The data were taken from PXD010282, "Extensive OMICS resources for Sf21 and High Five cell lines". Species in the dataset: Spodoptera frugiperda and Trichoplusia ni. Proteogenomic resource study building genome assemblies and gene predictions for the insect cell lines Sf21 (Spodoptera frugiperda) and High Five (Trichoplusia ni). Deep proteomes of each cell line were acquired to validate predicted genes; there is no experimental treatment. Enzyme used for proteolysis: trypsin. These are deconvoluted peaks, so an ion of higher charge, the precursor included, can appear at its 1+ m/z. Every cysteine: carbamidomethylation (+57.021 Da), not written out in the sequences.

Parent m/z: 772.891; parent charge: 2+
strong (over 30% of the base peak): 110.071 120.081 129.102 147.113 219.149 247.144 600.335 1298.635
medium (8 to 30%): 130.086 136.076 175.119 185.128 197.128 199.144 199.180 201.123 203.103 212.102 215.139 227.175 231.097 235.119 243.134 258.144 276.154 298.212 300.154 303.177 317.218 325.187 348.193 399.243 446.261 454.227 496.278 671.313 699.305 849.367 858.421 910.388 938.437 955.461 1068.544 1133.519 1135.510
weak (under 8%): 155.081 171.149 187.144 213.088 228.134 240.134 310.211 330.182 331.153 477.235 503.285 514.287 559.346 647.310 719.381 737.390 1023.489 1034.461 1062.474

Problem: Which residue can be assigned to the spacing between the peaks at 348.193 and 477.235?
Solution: Gap of 129.042 observed, consistent with residue mass 129.043 for glutamate (E).

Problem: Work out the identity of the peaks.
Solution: Imm-H 110.071, Imm-F 120.081, y1-H2O 129.102, y1-NH3 130.086, y1 147.113, internal-VT 201.123, internal-TE-CO 203.103, internal-PN 212.102, internal-TE-H2O 213.088, internal-EI-CO 215.139, a2 219.149, internal-NI 228.134, internal-TE 231.097, internal-HP 235.119, internal-EI 243.134, b2 247.144, y2-H2O 258.144, y2 276.154, internal-PNI 325.187, b3-H2O 330.182, b3 348.193, internal-PNIE 454.227, b4 477.235, y4 503.285, y5 600.335, y6-H2O 719.381, y6 737.390, y7-NH3 938.437, y7 955.461, y8 1068.544, y10 1298.635

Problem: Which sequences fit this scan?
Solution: FVTEIW(+31.99)HPNIEK
ID confidence: 0.90
Not ruled out: none close

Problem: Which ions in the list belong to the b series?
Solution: b2, b3 and b4.